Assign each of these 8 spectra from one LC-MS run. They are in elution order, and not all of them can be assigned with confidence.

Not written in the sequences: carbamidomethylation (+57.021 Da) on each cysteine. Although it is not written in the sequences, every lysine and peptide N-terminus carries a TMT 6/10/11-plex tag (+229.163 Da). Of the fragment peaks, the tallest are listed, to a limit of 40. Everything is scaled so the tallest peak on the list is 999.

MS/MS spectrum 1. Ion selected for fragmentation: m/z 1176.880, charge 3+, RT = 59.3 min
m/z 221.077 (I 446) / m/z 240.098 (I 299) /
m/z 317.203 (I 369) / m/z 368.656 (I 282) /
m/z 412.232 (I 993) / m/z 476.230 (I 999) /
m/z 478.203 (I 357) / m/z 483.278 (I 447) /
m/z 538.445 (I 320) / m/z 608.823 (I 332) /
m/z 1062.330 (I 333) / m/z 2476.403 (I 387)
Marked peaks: 476.23: y4+; 317.20: b1+ +S; 412.23: y4-CH4SO+; 483.28: b3-H3PO4+
Putative peptide: SPS[Phospho]PPQQQQQQQQQQQQQQQQQTPGM[Oxidation]R
Chance of being right: 0.50
Lower-ranked matches: SPSPPQQQQQQQQQQQQQQQQQT[Phospho]PGM[Oxidation]R - 0.10; none of these - 0.40
Localization is not certain.

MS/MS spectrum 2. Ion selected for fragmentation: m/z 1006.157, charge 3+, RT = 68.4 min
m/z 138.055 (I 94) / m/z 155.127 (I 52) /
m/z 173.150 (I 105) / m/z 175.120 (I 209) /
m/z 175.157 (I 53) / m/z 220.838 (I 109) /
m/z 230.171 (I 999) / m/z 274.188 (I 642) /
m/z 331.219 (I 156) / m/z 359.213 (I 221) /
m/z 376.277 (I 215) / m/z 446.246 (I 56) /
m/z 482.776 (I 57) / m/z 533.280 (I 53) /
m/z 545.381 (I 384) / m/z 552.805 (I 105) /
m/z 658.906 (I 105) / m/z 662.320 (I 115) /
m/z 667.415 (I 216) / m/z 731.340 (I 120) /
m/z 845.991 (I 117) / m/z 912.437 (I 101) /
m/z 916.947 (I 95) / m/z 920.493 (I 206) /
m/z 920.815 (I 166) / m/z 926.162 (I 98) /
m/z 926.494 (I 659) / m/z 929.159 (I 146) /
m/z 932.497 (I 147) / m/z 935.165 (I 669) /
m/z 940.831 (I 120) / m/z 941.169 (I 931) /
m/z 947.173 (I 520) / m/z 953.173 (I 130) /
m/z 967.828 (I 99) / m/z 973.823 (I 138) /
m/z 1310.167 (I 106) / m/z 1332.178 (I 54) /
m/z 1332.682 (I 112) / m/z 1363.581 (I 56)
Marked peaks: 376.28: y1+ +K; 545.38: y5++; 667.42: y7++ +ED; 845.99: y10++ +IED; 359.21: b1+ +E; 446.25: b2+ +S; 533.28: b3+ +S; 662.32: b4+ +E; 658.91: y7-NH3++; 731.34: b5-H3PO4+; 331.22: a1+; 230.17: whole tag
Putative peptide: ESSES[Phospho]TNTT[Phospho]IEDEDTKVRK
Chance of being right: 0.30
Lower-ranked matches: ESSES[Phospho]TNT[Phospho]TIEDEDTKVRK - 0.25; ESSES[Phospho]T[Phospho]NTTIEDEDTKVRK - 0.20; ESSEST[Phospho]NTT[Phospho]IEDEDTKVRK - 0.10
Localization is not certain.

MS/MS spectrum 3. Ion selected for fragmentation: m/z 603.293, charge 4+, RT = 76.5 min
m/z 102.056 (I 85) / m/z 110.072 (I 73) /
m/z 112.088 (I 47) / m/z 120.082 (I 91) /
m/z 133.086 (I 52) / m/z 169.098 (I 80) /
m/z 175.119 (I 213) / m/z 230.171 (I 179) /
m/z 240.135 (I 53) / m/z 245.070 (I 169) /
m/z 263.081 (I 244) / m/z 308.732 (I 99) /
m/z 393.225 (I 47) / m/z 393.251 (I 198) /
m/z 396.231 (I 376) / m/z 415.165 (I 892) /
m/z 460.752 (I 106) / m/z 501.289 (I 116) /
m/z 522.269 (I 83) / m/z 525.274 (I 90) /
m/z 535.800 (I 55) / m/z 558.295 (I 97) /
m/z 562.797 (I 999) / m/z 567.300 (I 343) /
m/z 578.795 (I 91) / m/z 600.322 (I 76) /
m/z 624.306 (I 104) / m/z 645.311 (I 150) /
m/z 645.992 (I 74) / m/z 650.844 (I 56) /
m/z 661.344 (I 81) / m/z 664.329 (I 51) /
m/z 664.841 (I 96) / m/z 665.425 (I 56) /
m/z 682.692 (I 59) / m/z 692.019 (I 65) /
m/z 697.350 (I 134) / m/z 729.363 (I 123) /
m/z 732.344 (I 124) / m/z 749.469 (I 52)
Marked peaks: 175.12: y1+ +R; 393.23: y3+ +AF; 522.27: y4+ +E; 396.23: y6++ +IR; 460.75: y7++ +E; 525.27: y8++ +E; 661.34: y5-NH3+; 624.31: y10-H3PO4++; 732.34: y12-H3PO4++; 578.80: precursor-H3PO4++++; 102.06: imm. E; 112.09: imm. R-NH3; 120.08: imm. F; 230.17: whole tag
Putative peptide: M[Oxidation]KDTDS[Phospho]EEEIREAFR
Chance of being right: 0.90
Lower-ranked matches: M[Oxidation]KDT[Phospho]DSEEEIREAFR - 0.10
Localization is not certain.
Calculated monoisotopic mass: 2409.1289 Da

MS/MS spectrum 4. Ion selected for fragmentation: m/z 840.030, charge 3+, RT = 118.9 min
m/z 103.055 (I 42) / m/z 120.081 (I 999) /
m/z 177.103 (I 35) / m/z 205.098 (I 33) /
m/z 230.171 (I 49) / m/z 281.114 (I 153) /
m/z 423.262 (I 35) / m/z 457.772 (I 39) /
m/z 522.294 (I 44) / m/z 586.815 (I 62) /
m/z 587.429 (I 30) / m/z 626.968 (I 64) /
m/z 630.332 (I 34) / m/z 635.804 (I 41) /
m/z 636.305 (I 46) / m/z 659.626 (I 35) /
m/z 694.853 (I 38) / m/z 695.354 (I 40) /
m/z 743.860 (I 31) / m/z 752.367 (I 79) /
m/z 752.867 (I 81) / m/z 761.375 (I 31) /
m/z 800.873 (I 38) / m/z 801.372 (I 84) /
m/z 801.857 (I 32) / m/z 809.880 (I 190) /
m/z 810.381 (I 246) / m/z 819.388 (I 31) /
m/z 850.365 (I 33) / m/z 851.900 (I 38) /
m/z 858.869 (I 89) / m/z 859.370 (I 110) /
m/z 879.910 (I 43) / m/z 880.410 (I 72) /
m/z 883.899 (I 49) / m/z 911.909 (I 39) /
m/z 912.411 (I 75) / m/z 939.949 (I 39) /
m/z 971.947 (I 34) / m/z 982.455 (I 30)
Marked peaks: 281.11: y2+ +FD; 587.43: b1+ +K; 423.26: b3++ +EE; 635.80: b6++ +S[Phospho]EE; 858.87: b10++; 457.77: b4-H3PO4++; 522.29: b5-H3PO4++; 586.82: b6-H3PO4++; 630.33: b7-H3PO4++; 694.85: b8-H3PO4++; 752.37: b9-H3PO4++; 809.88: b10-H3PO4++; 911.91: b12-H3PO4++; 177.10: int GF-CO; 205.10: int GF; 120.08: imm. F; 230.17: whole tag; 636.31: b6++ M+1; 695.35: b8-H3PO4++ M+1; 752.87: b9-H3PO4++ M+1; 810.38: b10-H3PO4++ M+1; 859.37: b10++ M+1; 912.41: b12-H3PO4++ M+1
Putative peptide: KEES[Phospho]EESEDDM[Oxidation]GFGLFD
Chance of being right: 0.99
Calculated monoisotopic mass: 2517.0548 Da

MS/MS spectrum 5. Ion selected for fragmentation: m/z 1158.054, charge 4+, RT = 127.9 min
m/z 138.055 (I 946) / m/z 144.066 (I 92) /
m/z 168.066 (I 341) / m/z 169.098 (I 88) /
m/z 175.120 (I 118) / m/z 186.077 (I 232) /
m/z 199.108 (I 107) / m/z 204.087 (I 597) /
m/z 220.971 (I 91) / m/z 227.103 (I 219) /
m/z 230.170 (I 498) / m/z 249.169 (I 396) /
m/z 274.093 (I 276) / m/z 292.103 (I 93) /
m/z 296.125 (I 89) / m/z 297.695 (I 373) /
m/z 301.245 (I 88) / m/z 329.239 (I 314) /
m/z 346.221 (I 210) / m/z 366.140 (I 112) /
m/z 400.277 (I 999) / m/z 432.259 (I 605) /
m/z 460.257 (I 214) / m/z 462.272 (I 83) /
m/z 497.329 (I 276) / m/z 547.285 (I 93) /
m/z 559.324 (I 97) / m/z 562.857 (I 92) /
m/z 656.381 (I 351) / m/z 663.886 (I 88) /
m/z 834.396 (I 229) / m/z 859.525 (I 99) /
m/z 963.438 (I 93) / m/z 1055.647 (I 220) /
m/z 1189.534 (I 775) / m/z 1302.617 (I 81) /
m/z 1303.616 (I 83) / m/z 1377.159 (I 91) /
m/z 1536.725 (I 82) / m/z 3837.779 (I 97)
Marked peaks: 175.12: y1+ +R; 432.26: y4+ +TGV; 547.29: y5+ +D; 834.40: y8+ +ASE; 963.44: y9+ +E; 1189.53: y11+ +PE; 1302.62: y12+ +L; 1536.73: y14+ +SF; 329.24: b1+ +V; 400.28: b2+ +A; 497.33: b3+ +P; 859.53: b7+; 1055.65: b9-H3PO4+; 301.25: a1+; 169.10: int AP; 199.11: int PE-CO; 227.10: int PE; 366.14: int ALT[Phospho]; 460.26: int PPPPA; 230.17: whole tag; 1303.62: y12+ M+1
Putative peptide: VAPPPPALT[Phospho]PDSQTVDSSCKT[Phospho]PEVSFLPEEASEDTGVR
Chance of being right: 0.30
Lower-ranked matches: VAPPPPALT[Phospho]PDSQTVDS[Phospho]SCKTPEVSFLPEEASEDTGVR - 0.10; VAPPPPALT[Phospho]PDSQTVDSS[Phospho]CKTPEVSFLPEEASEDTGVR - 0.10; VAPPPPALT[Phospho]PDS[Phospho]QTVDSSCKTPEVSFLPEEASEDTGVR - 0.10; none of these - 0.40
Localization is not certain.

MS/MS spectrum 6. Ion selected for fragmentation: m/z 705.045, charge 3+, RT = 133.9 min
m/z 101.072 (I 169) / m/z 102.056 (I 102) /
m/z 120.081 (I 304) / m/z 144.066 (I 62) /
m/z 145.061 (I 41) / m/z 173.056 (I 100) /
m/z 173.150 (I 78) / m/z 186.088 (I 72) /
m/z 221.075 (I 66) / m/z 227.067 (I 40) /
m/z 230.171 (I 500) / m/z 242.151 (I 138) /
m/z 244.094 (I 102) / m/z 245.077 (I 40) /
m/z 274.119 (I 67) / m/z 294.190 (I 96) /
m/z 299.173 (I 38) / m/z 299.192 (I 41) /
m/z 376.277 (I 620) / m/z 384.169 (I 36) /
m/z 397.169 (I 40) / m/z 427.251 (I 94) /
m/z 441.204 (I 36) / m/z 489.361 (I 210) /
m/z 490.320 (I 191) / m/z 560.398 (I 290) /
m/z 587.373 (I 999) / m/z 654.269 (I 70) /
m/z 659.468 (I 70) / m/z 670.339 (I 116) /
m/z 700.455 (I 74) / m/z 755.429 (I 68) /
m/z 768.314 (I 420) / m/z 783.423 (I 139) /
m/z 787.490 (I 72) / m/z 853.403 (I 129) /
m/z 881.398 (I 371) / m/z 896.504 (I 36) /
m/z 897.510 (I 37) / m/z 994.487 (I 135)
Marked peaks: 376.28: y1+ +K; 490.32: y2+ +N; 587.37: y3+ +P; 294.19: y3++; 700.46: y4+ +L; 787.49: y5+ +S; 397.17: b1+ +S[Phospho]; 654.27: b3+ +QE; 768.31: b4+ +N; 881.40: b5+ +I; 994.49: b6+ +L; 427.25: b2-H3PO4+; 670.34: b4-H3PO4+; 783.42: b5-H3PO4+; 896.50: b6-H3PO4+; 853.40: a5+; 186.09: int QG; 242.15: int LQ; 244.09: int EN; 299.17: int LQG; 101.07: imm. Q; 102.06: imm. E; 120.08: imm. F; 230.17: whole tag; 897.51: b6-H3PO4+ M+1
Putative peptide: S[Phospho]QENILQGFSLPNK
Chance of being right: 0.99
Calculated monoisotopic mass: 2112.1022 Da

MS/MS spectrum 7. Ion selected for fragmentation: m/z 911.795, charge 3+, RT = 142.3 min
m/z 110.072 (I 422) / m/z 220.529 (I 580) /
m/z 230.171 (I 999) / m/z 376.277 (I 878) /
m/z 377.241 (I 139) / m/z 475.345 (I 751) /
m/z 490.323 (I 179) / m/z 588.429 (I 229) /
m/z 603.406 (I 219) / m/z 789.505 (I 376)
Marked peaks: 376.28: y1+ +K; 475.35: y2+ +V; 588.43: y3+ +L; 789.51: y5+ +SN; 377.24: b1+ +F; 490.32: b2+ +I; 603.41: b3+ +I; 230.17: whole tag
Putative peptide: FIIGS[Phospho]VSEDNSEDEISNLVK
Chance of being right: 0.50
Lower-ranked matches: FIIGSVS[Phospho]EDNSEDEISNLVK - 0.25; FIIGSVSEDNS[Phospho]EDEISNLVK - 0.10
Localization is not certain.

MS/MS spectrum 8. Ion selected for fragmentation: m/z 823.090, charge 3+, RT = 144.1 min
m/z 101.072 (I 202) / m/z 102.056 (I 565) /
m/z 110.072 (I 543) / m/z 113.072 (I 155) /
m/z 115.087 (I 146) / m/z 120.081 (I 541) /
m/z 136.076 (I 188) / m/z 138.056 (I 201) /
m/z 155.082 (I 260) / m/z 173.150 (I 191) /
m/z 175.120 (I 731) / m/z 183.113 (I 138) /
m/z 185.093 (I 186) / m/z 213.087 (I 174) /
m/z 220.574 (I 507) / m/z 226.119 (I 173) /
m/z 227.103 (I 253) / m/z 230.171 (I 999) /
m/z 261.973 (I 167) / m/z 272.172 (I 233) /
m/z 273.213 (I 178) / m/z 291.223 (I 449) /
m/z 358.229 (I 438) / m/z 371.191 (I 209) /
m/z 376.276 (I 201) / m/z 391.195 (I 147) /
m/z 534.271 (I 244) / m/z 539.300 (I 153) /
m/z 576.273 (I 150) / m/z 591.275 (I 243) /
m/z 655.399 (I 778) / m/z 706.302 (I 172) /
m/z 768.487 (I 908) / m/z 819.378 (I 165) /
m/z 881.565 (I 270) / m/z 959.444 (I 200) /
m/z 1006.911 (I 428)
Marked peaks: 175.12: y1+ +R; 391.20: y3+ +SE; 591.28: y5+ +AE; 706.30: y6+ +D; 819.38: y7+ +L; 358.23: b1+ +Q; 655.40: b4+ +PTV; 768.49: b5+ +L; 881.57: b6+ +I; 959.44: y9-H3PO4+; 539.30: b3-NH3+; 371.19: int ALDA; 101.07: imm. Q; 102.06: imm. E; 230.17: whole tag
Putative peptide: QPTVLILDEATS[Phospho]ALDAESER
Chance of being right: 0.85
Lower-ranked matches: QPTVLILDEAT[Phospho]SALDAESER - 0.05
Localization is not certain.
Calculated monoisotopic mass: 2466.2094 Da

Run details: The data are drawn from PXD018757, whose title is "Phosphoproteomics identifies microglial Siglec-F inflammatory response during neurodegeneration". Sample source (organism): Mus musculus. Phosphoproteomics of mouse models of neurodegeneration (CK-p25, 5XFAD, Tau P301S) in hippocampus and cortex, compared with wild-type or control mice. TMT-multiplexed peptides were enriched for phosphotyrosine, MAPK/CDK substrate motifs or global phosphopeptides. Experimental condition: method: TMT labelled, phosphopeptide enrichment, LC-MS/MS. Proteolytic enzyme: trypsin. Frag. method: HCD.